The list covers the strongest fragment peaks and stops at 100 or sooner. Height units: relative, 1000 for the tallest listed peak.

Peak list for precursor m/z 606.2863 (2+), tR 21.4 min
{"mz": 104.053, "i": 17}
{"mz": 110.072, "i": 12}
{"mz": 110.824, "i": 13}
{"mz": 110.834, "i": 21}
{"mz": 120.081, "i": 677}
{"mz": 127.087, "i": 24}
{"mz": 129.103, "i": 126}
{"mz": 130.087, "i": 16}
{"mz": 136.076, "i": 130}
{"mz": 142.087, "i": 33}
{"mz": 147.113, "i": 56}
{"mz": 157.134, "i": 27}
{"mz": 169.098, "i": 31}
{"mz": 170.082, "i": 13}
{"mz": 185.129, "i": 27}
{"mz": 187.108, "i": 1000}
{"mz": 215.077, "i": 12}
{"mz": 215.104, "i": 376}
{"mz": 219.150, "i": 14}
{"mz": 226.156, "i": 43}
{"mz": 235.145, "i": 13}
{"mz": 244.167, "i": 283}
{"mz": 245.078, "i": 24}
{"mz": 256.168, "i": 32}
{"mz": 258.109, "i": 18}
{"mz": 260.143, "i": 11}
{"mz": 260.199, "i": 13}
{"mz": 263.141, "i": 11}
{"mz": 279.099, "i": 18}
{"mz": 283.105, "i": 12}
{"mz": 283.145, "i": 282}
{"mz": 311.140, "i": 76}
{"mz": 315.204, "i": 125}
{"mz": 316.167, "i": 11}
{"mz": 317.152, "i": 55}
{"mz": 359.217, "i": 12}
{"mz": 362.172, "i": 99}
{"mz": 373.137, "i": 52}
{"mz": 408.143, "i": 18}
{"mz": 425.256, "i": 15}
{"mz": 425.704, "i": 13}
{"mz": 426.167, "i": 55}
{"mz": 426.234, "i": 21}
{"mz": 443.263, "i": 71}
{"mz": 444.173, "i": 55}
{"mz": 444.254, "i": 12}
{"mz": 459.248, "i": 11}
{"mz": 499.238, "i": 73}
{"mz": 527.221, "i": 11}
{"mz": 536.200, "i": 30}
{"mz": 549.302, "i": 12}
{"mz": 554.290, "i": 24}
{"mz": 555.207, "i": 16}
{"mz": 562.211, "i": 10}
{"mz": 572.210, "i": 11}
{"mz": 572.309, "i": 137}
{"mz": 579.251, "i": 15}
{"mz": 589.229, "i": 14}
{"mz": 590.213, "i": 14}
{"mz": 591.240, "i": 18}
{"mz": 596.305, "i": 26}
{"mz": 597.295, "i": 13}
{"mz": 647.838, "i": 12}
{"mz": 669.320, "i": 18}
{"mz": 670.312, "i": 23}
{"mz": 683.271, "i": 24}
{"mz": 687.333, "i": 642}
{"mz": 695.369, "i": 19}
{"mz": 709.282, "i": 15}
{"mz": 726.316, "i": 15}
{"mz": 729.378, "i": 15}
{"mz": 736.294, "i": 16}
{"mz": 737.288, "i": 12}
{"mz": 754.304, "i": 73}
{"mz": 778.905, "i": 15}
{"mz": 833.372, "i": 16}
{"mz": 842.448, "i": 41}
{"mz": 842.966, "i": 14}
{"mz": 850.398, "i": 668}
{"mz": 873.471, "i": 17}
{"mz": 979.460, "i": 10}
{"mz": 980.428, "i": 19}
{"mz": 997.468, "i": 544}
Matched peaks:
imm F 120.081
y1-H2O 129.103
y1-NH3 130.087
imm Y 136.076
y1 147.113
internal AP 169.098
a2 187.108
b2 215.104
y2-H2O 226.156
y2 244.167
internal DE 245.078
internal EQ 258.109
internal YD 279.099
internal FY-CO 283.145
internal FY 311.140
y3 315.204
b3 362.172
internal DEQ 373.137
internal YDE 408.143
y7++ 425.704
internal FYD 426.167
y4-NH3 426.234
y4 443.263
internal DEQA 444.173
y8++ 499.238
internal YDEQ 536.200
y5-H2O 554.290
internal FYDE 555.207
y5 572.309
y6-H2O 669.320
y6-NH3 670.312
y6 687.333
y7-NH3 833.372
y7 850.398
y8-H2O 979.460
y8 997.468
Proposed sequence: DVFYDEQAPK
Confidence: secure
Alternatives: none found
PTMs: none
Share of listed intensity explained: 87%
Cleavages seen: 8 of 9
Source protein: OmpA family protein (DVU_1422, Q72C62)
Position in protein: 230-239
Species: Nitratidesulfovibrio vulgaris
Order taken from the database: D1-V2

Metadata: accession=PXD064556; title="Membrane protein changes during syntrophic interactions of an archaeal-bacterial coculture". The study covers Nitratidesulfovibrio vulgaris str. Hildenborough and Methanococcus maripaludis S2. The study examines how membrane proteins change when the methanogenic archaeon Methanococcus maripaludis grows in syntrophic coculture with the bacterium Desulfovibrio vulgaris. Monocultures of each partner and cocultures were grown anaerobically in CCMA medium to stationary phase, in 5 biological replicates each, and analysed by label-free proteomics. The sample: material: whole cells; medium: CCMA medium, anaerobic, 37 °C; time: stationary phase. Protein cleavage by trypsin. These are HCD spectra acquired on Orbitrap Exploris 480.